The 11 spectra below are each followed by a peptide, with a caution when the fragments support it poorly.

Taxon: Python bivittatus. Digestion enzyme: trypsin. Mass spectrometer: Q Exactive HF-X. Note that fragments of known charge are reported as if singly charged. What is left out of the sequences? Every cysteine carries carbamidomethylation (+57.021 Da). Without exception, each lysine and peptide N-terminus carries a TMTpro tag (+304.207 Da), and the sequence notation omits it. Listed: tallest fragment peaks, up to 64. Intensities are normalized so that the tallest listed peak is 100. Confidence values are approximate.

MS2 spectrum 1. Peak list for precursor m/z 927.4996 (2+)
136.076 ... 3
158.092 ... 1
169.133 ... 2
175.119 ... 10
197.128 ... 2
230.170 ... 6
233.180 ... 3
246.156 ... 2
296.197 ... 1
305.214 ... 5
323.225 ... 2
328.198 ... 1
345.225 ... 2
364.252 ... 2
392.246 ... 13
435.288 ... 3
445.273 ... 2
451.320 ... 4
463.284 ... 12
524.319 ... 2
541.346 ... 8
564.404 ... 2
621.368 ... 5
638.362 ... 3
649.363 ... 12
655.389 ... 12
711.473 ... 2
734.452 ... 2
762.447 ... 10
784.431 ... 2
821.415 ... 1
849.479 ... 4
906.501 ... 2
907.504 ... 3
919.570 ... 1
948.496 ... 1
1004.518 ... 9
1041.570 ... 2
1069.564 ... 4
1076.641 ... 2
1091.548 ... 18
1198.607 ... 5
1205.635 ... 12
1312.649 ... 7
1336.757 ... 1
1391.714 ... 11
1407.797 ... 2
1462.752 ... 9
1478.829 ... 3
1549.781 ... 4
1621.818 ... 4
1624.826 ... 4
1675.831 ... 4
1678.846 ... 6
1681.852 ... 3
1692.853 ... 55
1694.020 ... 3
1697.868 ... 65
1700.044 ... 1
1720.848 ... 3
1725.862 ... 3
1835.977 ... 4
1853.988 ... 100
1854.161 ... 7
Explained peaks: 1091.55 is y(10), 392.25 is b(1), 655.39 is y(6), 649.36 is b(3), 463.28 is b(2), 762.45 is b(4), 175.12 is y(1), 1004.52 is y(9), 541.35 is y(5), 1312.65 is b(9), 621.37 is a(3), 305.21 is tag ion, 1198.61 is b(8), 849.48 is b(5), 1069.56 is b(7), 136.08 is immonium Y, 638.36 is y(6)-NH3, 435.29 is a(2), 907.50 is b(6)+i, 246.16 is y(2), 906.50 is b(6), 364.25 is a(1), 784.43 is y(7), 345.23 is y(3), 524.32 is y(5)-NH3, 445.27 is b(2)-H2O, 1041.57 is a(7), 734.45 is a(4), 296.20 is internal-PVV, 328.20 is y(3)-NH3, 158.09 is y(1)-NH3
Peptide: SAWLSGYENPVVAR with an M+1 precursor, 0.99
Mods: only the fixed ones
Bonds covered: 12 of 13
Protein match: Prolyl 4-hydroxylase subunit alpha-1 (P4HA1, A0A9F2N423)
Residues: 390-403

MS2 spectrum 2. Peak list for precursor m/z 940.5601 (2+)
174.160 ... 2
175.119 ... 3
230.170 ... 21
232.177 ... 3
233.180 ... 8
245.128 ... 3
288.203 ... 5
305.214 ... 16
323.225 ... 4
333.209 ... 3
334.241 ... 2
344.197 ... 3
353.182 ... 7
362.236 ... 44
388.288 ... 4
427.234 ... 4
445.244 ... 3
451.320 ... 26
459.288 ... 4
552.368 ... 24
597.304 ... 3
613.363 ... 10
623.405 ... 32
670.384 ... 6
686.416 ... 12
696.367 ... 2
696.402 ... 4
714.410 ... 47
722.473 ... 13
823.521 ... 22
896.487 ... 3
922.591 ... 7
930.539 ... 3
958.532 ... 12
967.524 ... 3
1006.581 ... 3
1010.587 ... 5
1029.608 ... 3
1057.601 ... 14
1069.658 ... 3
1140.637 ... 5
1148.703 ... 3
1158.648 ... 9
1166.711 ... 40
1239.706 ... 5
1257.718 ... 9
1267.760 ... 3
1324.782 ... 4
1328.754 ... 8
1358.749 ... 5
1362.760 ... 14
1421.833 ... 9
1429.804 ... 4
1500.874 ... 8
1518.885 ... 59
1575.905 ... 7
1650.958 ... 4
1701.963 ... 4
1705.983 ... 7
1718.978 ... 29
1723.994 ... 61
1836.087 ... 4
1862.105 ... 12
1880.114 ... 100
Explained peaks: 1880.11 is prec, 1518.89 is y(12), 714.41 is b(5), 362.24 is b(1), 1166.71 is y(8), 623.41 is y(3), 451.32 is y(1), 552.37 is y(2), 823.52 is y(5), 305.21 is tag ion, 1057.60 is b(8), 722.47 is y(4), 958.53 is b(7), 686.42 is a(5), 613.36 is b(4), 1421.83 is y(11), 1158.65 is b(9), 1257.72 is b(10), 1500.87 is y(12)-H2O, 1328.75 is b(11), 353.18 is internal-PPGT, 922.59 is y(6), 1239.71 is b(10)-H2O, 1140.64 is b(9)-H2O, 1429.80 is b(12), 696.40 is b(5)-H2O, 459.29 is b(2), 1324.78 is y(10), 1029.61 is a(8), 245.13 is internal-PF, 930.54 is a(7), 344.20 is internal-PFV, 1267.76 is y(9), 1148.70 is y(8)-H2O, 597.30 is internal-PPGTPF, 445.24 is internal-TPFV, 1069.66 is y(7), 334.24 is a(1)
Peptide: GPPGTPFVTVATK, 0.99
Mods: only the fixed ones
Error: -0.4 ppm
Bonds covered: 12 of 12
Protein match: Titin (TTN, A0A9F5I8Y1)
Residues: 22718-22730
Peptide ends: one end was not made by the enzyme

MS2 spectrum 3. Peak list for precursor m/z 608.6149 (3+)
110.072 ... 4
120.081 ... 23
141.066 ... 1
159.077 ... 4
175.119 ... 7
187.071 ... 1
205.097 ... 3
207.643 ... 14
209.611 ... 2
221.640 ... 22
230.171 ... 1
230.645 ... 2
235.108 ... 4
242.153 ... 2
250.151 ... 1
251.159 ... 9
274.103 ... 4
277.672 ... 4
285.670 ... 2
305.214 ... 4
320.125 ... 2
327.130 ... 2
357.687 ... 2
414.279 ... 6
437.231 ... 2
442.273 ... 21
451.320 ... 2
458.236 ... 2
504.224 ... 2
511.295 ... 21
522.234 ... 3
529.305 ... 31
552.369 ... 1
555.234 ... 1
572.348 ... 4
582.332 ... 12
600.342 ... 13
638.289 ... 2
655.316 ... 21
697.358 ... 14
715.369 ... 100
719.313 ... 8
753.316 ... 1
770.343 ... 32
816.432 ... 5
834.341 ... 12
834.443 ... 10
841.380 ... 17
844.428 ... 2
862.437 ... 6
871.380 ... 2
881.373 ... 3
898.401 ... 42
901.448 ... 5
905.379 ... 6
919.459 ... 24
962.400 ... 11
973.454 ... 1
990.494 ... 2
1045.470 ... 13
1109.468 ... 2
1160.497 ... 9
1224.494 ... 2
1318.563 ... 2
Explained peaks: 715.37 is b(4), 898.40 is y(9)-CH4SO, 770.34 is y(7)-CH4SO, 529.31 is b(2), 919.46 is b(6), 120.08 is immonium F, 221.64 is b(1)^2, 655.32 is y(6)-CH4SO, 442.27 is b(1), 511.30 is b(2)-H2O, 841.38 is y(8)-CH4SO, 697.36 is b(4)-H2O, 1045.47 is y(10)-CH4SO, 600.34 is b(3), 582.33 is b(3)-H2O, 834.34 is y(7), 962.40 is y(9), 834.44 is a(5), 1160.50 is y(11)-CH4SO, 719.31 is y(6), 175.12 is y(1), 414.28 is a(1), 862.44 is b(5), 905.38 is y(8), 901.45 is b(6)-H2O, 110.07 is immonium H, 159.08 is internal-SA, 305.21 is tag ion, 274.10 is internal-SAD, 572.35 is a(3), 205.10 is internal-FG, 522.23 is y(4), 990.49 is b(7), 1109.47 is y(10), 1224.49 is y(11), 458.24 is y(4)-CH4SO, 844.43 is b(5)-H2O, 1318.56 is y(13)-CH4SO, 320.13 is internal-DFG, 504.22 is y(4)-H2O, 327.13 is internal-S[Dehydrated]QE, 141.07 is internal-SA-H2O, 187.07 is internal-AD, 555.23 is y(10)^2
Peptide: HSADFGADS[Dehydrated]QEAM[Oxidation]R, 0.75 or HSADFGAD[Dehydrated]SQEAM[Oxidation]R, 0.05 or HSADFGADSQE[Dehydrated]AM[Oxidation]R, 0.05
Too few site-determining ions to place the modification firmly.
Protein match: Myoglobin (MB, A0A9F2N9H4)
Residues: 120-133

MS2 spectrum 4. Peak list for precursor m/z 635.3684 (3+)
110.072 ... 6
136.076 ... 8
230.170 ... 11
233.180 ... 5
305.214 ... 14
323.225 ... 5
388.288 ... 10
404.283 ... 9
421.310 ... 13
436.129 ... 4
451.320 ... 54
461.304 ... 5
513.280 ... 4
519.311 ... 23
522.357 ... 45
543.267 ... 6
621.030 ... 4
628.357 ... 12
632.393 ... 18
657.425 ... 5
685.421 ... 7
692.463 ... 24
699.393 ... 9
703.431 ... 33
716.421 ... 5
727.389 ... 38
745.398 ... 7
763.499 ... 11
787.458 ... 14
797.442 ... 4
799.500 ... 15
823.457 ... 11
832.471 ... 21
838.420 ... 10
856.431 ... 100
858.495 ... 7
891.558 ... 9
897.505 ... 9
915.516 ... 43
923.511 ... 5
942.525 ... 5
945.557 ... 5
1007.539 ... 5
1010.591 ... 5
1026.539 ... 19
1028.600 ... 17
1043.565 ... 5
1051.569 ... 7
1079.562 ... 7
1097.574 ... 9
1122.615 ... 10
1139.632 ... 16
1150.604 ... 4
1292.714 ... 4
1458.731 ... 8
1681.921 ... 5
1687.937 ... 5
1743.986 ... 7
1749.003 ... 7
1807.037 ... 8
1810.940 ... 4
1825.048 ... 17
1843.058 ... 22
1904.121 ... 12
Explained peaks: 856.43 is b(5), 451.32 is y(1), 522.36 is y(2), 703.43 is b(4), 519.31 is b(2), 1026.54 is b(7), 632.39 is b(3), 305.21 is tag ion, 838.42 is b(5)-H2O, 404.28 is b(1), 1097.57 is b(8), 1079.56 is b(8)-H2O, 685.42 is b(4)-H2O, 1150.60 is b(9)-H2O
Peptide: VDLAEIGAATLAK, carrying an aluminium ion in place of three protons (+23.958 Da) at an undetermined site, 0.90
Protein match: Hemoglobin subunit beta-2-like (LOC103064415, A0A9F2WLS5)
Residues: 19-31

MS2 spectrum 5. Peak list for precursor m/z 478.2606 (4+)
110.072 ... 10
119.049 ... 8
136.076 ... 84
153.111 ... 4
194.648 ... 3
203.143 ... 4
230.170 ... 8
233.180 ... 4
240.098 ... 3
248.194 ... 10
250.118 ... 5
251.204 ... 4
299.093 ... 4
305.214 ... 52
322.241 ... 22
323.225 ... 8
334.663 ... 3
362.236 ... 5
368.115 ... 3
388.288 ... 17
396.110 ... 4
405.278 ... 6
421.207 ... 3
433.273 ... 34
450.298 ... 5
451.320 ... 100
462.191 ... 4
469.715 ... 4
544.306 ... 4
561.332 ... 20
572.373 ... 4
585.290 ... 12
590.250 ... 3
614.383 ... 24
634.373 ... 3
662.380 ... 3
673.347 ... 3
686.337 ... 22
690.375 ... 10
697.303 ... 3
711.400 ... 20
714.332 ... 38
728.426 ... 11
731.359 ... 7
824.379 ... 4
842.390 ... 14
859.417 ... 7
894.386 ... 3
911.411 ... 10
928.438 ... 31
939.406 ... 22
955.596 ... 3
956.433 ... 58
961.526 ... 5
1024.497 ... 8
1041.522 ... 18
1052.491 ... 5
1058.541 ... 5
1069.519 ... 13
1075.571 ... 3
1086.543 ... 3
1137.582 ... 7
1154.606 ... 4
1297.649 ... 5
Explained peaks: 451.32 is y(1), 136.08 is immonium Y, 956.43 is b(5), 305.21 is tag ion, 714.33 is b(3), 433.27 is b(1), 928.44 is a(5), 614.38 is y(2), 686.34 is a(3), 939.41 is b(5)-NH3, 561.33 is b(2), 711.40 is y(3)-NH3, 1041.52 is a(6), 842.39 is b(4), 1069.52 is b(6), 728.43 is y(3), 405.28 is a(1), 1052.49 is b(6)-NH3, 544.31 is b(2)-NH3, 396.11 is internal-E[Cation:Al]QN, 824.38 is b(4)-H2O, 697.30 is b(3)-NH3
Peptide: QQEQNIINYK plus an aluminium ion in place of three protons (+23.958 Da), site not determined, 0.90
Protein match: Alpha-actinin-2 (LOC103049266, A0A9F2WJN7)
Residues: 608-617

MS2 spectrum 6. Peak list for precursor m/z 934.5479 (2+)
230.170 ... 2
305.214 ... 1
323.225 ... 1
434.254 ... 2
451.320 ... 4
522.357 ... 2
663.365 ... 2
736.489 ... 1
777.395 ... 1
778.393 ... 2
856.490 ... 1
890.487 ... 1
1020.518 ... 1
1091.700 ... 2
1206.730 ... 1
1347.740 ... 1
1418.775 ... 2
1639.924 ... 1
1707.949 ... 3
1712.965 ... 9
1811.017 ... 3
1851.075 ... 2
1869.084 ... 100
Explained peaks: nothing assigned
Peptide: none found

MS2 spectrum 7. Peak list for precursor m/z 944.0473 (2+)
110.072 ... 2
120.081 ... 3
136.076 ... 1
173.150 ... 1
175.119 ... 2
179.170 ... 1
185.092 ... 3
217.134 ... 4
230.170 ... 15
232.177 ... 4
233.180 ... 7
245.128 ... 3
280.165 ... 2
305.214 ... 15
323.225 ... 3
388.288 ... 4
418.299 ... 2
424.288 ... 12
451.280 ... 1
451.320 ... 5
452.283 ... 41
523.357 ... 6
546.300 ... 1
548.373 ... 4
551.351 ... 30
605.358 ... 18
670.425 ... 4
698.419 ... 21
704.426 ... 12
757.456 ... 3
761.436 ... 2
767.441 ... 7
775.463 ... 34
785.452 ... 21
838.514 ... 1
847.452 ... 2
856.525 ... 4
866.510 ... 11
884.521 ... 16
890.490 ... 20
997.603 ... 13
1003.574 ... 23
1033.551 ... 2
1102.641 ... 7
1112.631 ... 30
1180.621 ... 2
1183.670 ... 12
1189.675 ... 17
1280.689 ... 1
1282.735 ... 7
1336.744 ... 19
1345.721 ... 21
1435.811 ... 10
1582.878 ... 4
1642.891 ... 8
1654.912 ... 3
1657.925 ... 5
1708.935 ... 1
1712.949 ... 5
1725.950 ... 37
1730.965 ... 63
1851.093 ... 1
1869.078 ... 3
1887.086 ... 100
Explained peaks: 1887.09 is prec, 452.28 is b(1), 775.46 is y(5), 1112.63 is b(7), 551.35 is b(2), 1003.57 is y(7), 698.42 is b(3), 785.45 is b(4), 890.49 is y(6), 1336.74 is y(10), 605.36 is y(3), 1189.68 is y(9), 884.52 is b(5), 305.21 is tag ion, 997.60 is b(6), 704.43 is y(4), 1183.67 is b(8), 424.29 is a(1), 866.51 is b(5)-H2O, 1435.81 is y(11), 1102.64 is y(8), 767.44 is b(4)-H2O, 1282.74 is b(9), 523.36 is a(2), 451.32 is y(1), 856.53 is a(5), 670.43 is a(3), 120.08 is immonium F, 757.46 is a(4)
Peptide: FVFSVLDAVN[Ammonia-loss]GK, 0.75 or anything else, 0.25

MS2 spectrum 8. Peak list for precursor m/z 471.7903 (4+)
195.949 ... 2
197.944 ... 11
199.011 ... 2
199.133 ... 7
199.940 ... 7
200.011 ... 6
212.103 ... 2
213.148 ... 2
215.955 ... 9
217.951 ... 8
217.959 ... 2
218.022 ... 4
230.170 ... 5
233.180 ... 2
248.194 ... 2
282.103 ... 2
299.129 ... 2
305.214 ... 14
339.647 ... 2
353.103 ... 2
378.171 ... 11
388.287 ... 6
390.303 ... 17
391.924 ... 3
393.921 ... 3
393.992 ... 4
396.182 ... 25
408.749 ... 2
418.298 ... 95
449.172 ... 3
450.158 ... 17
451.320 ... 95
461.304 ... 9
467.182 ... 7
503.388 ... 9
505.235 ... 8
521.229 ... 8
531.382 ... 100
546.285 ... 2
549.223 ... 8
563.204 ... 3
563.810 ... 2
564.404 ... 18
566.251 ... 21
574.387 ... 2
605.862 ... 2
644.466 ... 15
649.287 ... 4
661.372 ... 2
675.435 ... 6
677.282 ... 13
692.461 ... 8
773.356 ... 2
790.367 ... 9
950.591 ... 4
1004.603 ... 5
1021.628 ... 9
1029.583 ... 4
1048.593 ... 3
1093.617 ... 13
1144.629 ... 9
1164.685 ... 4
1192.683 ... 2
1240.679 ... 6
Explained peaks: 531.38 is b(2), 418.30 is b(1), 451.32 is y(1), 564.40 is y(2), 390.30 is a(1), 450.16 is internal-PNVD[Cation:Al], 644.47 is b(3), 305.21 is tag ion, 1093.62 is b(7), 677.28 is internal-PNVD[Cation:Al]VQ, 503.39 is a(2), 692.46 is y(3), 549.22 is internal-PNVD[Cation:Al]V, 675.44 is y(3)-NH3, 1240.68 is y(8), 1029.58 is y(6), 1164.69 is a(8), 212.10 is internal-PN, 1192.68 is b(8), 353.10 is internal-NVD[Cation:Al]
Peptide: LILPNVDVQLK plus an aluminium ion in place of three protons (+23.958 Da), site not determined, 0.90
Protein match: Isocitrate dehydrogenase [NADP] (IDH2, A0A9F2R1W4)
Residues: 18-28

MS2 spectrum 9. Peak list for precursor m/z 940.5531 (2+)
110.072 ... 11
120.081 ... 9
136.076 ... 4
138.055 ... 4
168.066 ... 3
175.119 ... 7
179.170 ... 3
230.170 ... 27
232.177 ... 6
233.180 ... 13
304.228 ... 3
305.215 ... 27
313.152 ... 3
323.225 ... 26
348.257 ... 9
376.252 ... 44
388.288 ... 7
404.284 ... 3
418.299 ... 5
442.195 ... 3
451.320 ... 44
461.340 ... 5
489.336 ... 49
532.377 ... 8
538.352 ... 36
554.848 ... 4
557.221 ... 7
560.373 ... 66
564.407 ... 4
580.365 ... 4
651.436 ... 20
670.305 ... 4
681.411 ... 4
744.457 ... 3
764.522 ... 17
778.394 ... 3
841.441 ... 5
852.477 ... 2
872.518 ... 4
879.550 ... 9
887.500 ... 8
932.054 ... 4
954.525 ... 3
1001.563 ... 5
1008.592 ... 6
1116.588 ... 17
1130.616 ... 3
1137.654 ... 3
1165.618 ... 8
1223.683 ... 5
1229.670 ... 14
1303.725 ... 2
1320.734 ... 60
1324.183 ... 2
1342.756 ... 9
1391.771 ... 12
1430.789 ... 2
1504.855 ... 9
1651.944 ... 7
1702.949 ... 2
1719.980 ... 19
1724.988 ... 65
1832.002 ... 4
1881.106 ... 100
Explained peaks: 560.37 is b(3), 1320.73 is y(9), 489.34 is b(2), 376.25 is b(1), 451.32 is y(1), 538.35 is y(2), 305.22 is tag ion, 651.44 is y(3), 1116.59 is b(8), 764.52 is y(4), 1229.67 is b(9), 1391.77 is y(10), 1342.76 is b(10), 879.55 is y(5), 1504.86 is y(11), 348.26 is a(1), 532.38 is a(3), 557.22 is internal-PSQED, 1008.59 is y(6), 1223.68 is y(8), 461.34 is a(2), 1001.56 is b(7), 872.52 is b(6), 670.31 is internal-PSQEDL, 313.15 is internal-PSQ, 442.20 is internal-PSQE, 744.46 is b(5)
Peptide: ALAPSQEDLLSK, 0.99
Mods: only the fixed ones
Error: +0.3 ppm
Bonds covered: 11 of 11
Protein match: Sorbin and SH3 domain-containing protein 2 isoform X1 (SORBS2, A0A9F5MUI1)
Residues: 1032-1043
Peptide ends: one end was not made by the enzyme

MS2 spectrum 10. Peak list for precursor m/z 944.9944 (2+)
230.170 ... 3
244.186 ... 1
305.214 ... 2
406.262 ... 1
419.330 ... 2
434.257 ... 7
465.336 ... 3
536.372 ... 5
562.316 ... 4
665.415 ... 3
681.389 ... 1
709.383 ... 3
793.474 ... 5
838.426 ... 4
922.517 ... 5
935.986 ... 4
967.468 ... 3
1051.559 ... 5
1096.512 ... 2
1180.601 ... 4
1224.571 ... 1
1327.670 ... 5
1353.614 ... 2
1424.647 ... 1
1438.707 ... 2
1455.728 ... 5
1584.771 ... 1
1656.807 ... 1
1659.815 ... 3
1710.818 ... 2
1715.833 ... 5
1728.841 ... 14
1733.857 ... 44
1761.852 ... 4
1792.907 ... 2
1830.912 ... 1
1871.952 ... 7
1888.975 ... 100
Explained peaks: nothing assigned
Peptide: no peptide assigned

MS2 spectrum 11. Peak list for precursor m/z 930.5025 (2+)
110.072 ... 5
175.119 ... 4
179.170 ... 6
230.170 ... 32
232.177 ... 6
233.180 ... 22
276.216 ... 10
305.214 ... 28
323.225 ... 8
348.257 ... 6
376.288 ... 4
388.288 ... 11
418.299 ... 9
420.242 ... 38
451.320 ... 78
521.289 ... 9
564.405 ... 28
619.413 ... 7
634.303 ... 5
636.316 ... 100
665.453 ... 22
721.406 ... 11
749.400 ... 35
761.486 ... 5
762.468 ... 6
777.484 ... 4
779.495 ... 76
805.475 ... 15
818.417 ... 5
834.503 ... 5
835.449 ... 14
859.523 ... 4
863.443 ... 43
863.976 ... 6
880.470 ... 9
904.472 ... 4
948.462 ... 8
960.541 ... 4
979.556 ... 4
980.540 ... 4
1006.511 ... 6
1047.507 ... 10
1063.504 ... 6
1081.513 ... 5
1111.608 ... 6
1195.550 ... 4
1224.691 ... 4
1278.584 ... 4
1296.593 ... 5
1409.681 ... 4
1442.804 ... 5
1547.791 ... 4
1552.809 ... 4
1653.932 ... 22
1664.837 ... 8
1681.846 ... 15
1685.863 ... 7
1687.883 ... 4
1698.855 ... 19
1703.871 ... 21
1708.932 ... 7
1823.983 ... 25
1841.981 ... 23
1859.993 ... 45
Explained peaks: 636.32 is b(3), 451.32 is y(1), 779.50 is y(4), 1859.99 is prec, 863.44 is b(5), 420.24 is b(1), 749.40 is b(4), 564.41 is y(2), 305.21 is tag ion, 665.45 is y(3), 835.45 is a(5), 721.41 is a(4), 521.29 is b(2), 762.47 is y(4)-NH3, 1111.61 is y(6), 1063.50 is b(6)-H2O, 1081.51 is b(6), 1296.59 is b(8), 761.49 is y(4)-H2O, 1195.55 is b(7), 1224.69 is y(7), 980.54 is y(5)-NH3, 1278.58 is b(8)-H2O, 1409.68 is b(9), 979.56 is y(5)-H2O
Peptide: DTDINW[Dioxidation]NTLK, 0.90
Mods: dioxidation on W6
Error: -0.9 ppm
Bonds covered: 9 of 9